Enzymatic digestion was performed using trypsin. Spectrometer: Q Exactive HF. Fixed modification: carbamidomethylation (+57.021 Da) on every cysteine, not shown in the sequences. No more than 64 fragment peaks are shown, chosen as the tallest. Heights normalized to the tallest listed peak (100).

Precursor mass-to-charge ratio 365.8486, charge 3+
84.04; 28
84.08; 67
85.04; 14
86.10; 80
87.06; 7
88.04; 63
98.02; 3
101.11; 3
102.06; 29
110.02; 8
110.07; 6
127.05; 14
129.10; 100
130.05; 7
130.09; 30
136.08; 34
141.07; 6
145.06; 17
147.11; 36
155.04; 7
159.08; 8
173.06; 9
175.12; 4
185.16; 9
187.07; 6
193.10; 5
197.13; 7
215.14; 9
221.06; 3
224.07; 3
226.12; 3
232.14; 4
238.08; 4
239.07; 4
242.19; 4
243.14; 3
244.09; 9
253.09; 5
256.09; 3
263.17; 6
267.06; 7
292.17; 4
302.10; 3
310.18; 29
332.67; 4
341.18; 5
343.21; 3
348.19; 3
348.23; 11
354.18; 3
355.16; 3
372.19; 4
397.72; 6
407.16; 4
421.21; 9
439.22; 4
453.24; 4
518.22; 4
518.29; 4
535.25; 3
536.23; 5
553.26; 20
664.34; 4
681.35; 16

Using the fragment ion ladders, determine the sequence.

With m/z 365.8486 and charge 3+, the precursor has a neutral mass of 1094.524 Da.

y ions in order from the C-terminus, measured from water plus a proton (19.018):
y1 147.11: +128.09 = K
y2 310.18: +163.07 = Y
y3 439.22: +129.04 = E
y4 553.26: +114.04 = N
y5 681.35: +128.09 = K
Between the last y ion and the whole peptide (MH+): 414.18 = unidentified residues

Reading from the N-terminal end, the b series starts at a proton (1.007):
b2 173.06: +172.05 = a gap that fits D + G (order open)
b3 302.10: +129.04 = E

Between the cleavages of b 302.10 and y 681.35, by the precursor mass: 113.09 = L/I

Partial sequence: [gap 172.05]ELKNEYK. L = Leu or Ile.

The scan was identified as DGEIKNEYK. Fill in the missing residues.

172.05: DG, 172.048 by calculation
Whole peptide: calculated 1094.524 Da, measured 1094.524.

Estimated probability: 99%
Peak annotations: 84.04 (imm. E-H2O) | 84.08 (imm. K-NH3) | 86.10 (imm. L/I) | 87.06 (imm. N) | 88.04 (a1) | 101.11 (imm. K) | 102.06 (imm. E) | 129.10 (y1-H2O) | 130.09 (y1-NH3) | 136.08 (imm. Y) | 145.06 (a2) | 147.11 (y1) | 155.04 (b2-H2O) | 159.08 (int. GE-CO) | 173.06 (b2) | 187.07 (int. GE) | 242.19 (int. IK) | 243.14 (int. KN) | 244.09 (int. NE) | 292.17 (y2-H2O) | 302.10 (b3) | 310.18 (y2) | 332.67 (y5-NH3²⁺) | 341.18 (y5²⁺) | 354.18 (int. KNE-H2O) | 372.19 (int. KNE) | 397.72 (y6²⁺) | 407.16 (int. NEY) | 421.21 (y3-H2O) | 439.22 (y3) | 453.24 (y7-H2O²⁺) | 535.25 (y4-H2O) | 536.23 (y4-NH3) | 553.26 (y4) | 681.35 (y5)